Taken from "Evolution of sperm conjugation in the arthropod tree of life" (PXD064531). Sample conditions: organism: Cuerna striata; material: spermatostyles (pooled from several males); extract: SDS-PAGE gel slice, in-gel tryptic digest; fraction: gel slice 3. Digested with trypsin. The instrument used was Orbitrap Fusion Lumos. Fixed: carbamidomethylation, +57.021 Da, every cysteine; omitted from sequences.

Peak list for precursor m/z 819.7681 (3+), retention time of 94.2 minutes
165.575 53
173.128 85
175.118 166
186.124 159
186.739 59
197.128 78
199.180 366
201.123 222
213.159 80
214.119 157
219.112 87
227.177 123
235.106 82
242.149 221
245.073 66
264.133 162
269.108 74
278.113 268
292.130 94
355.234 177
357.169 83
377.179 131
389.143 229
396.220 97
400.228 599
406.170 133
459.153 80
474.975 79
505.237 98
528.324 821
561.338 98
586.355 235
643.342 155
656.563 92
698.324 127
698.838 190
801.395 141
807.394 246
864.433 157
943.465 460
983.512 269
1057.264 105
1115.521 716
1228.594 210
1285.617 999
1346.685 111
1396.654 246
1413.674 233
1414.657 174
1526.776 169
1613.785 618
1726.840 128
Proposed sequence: ILQYNVISIQGLGDNWDKPQR (99%)
Mods: none
Monoisotopic mass: 2456.2812 Da
Share of listed intensity explained: 77%
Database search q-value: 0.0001
Peaks accounted for: 173.13 -> internal IS-CO, 175.12 -> y1, 186.12 -> internal NV-CO, 199.18 -> a2, 201.12 -> internal IS, 213.16 -> internal VI, 214.12 -> internal NV, 227.18 -> b2, 242.15 -> internal LQ, 264.13 -> internal QY-CO, 278.11 -> internal YN, 292.13 -> internal QY, 355.23 -> b3, 377.18 -> internal YNV, 400.23 -> y3, 406.17 -> internal QYN, 505.24 -> internal QYNV, 528.32 -> y4, 643.34 -> y5, 698.32 -> y12-H2O^2+, 698.84 -> y12-NH3^2+, 807.39 -> y14^2+, 943.47 -> y7, 1115.52 -> y9, 1228.59 -> y10, 1285.62 -> y11, 1396.65 -> y12-NH3, 1413.67 -> y12, 1526.78 -> y13, 1613.79 -> y14